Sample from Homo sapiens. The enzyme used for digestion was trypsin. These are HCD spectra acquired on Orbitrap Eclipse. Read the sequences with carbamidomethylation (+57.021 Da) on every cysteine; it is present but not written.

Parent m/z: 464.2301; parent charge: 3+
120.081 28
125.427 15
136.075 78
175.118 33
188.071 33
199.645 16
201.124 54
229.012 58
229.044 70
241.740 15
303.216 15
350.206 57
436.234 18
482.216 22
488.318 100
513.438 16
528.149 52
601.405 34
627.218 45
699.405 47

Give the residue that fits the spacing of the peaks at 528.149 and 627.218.
The spacing comes out at 99.069. That corresponds to valine (V), residue mass 99.068.

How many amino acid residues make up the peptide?
The peptide is 11 residues long.

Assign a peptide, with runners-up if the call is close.
DCHDVYISLIR
Probability correct: 0.99
Not ruled out: none in contention

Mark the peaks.
y1 at 175.118; y4 at 488.318; y5 at 601.405; b4 at 528.149; b5 at 627.218; int(IS) at 201.124; imm(Y) at 136.075

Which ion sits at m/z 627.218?
For m/z 627.218, the assignment is b5: the first 5 residues (DCHDV), charge 1+.

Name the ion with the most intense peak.
The peak at m/z 488.318 is assigned to y4, which represents the last 4 residues (SLIR), charge 1+.

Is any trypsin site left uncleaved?
Count: 0.

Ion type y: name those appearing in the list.
y1, y4 and y5.